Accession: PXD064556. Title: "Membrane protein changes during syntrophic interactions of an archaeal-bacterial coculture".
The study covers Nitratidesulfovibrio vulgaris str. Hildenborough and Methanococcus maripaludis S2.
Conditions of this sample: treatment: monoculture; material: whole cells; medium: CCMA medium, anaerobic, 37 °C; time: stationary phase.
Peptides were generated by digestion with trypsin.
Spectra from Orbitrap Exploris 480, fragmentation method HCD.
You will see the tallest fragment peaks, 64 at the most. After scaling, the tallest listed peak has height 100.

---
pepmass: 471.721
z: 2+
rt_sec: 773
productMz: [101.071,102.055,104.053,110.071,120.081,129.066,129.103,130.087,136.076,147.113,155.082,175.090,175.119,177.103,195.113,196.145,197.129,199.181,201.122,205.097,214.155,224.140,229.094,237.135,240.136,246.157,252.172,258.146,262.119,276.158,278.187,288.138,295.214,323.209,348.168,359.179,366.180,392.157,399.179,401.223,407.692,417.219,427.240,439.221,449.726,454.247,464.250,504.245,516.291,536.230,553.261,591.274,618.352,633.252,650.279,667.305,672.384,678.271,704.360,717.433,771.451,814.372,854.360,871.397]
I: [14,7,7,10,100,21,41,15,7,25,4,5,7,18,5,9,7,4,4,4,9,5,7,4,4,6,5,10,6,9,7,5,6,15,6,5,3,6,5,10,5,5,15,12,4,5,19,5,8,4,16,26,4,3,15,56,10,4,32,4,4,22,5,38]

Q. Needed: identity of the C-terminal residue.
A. K, that is, lysine.

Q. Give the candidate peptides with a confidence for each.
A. AGFNNYEK
Estimated probability: 0.99
Close rivals: none

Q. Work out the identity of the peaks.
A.
- a2, 101.071
- imm E, 102.055
- imm F, 120.081
- b2, 129.066
- y1-H2O, 129.103
- y1-NH3, 130.087
- imm Y, 136.076
- y1, 147.113
- internal GF-CO, 177.103
- internal GF, 205.097
- internal NN, 229.094
- y2-H2O, 258.146
- internal FN, 262.119
- y2, 276.158
- internal NNY, 392.157
- y6-NH3++, 399.179
- y6++, 407.692
- y3, 439.221
- y4-NH3, 536.230
- y4, 553.261
- y5-NH3, 650.279
- y5, 667.305
- y6, 814.372
- y7-NH3, 854.360
- y7, 871.397

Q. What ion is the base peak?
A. For m/z 120.081, the assignment is imm F: the immonium ion of phenylalanine.